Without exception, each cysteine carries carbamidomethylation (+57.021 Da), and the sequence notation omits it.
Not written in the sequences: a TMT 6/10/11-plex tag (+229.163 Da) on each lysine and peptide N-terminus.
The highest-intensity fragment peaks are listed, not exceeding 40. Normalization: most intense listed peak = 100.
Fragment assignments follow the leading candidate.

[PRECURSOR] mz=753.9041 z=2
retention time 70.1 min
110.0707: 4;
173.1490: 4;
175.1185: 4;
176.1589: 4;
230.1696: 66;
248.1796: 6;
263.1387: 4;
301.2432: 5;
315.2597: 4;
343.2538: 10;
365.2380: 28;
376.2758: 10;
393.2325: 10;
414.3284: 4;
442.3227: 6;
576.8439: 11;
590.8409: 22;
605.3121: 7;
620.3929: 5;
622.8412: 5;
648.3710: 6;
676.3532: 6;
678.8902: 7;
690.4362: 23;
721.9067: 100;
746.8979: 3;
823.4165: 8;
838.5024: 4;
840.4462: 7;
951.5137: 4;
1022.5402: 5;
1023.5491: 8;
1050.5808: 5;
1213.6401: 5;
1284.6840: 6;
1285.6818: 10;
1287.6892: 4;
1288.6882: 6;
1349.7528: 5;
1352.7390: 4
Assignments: 230.1696 whole tag | 263.1387 y2 | 365.2380 a1 | 393.2325 b1 | 605.3121 b3-CH4SO | 620.3929 y3 | 622.8412 b6++ | 676.3532 b4-CH4SO | 721.9067 parent-CH4SO++ | 823.4165 b5-CH4SO | 838.5024 y5 | 1050.5808 y7-CH4SO
Proposed peptides:
1) YM(+15.99)EAFKPF 40%
Measured neutral mass: 1505.794 Da

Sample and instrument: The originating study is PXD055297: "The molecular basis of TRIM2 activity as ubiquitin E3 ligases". Species in the dataset: Homo sapiens and Mus musculus. The study identifies ubiquitination substrates of the E3 ligase TRIM2 with ubiquitin-specific proximity labelling and TMT proteomics in transfected HEK293-T cells, maps TMEM106B ubiquitination sites and interactors, and profiles the full proteome of wild type versus TRIM2/TRIM3 double knockout mouse stem cell-derived neurons. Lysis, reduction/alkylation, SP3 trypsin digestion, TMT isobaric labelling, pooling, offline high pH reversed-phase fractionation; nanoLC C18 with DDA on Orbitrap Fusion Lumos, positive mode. The sample: method: TMT isobaric labelling, high pH reversed-phase fractionation, nanoLC-MS/MS DDA; fraction: fraction 3. The protease used was trypsin. Fragmentation technique: HCD.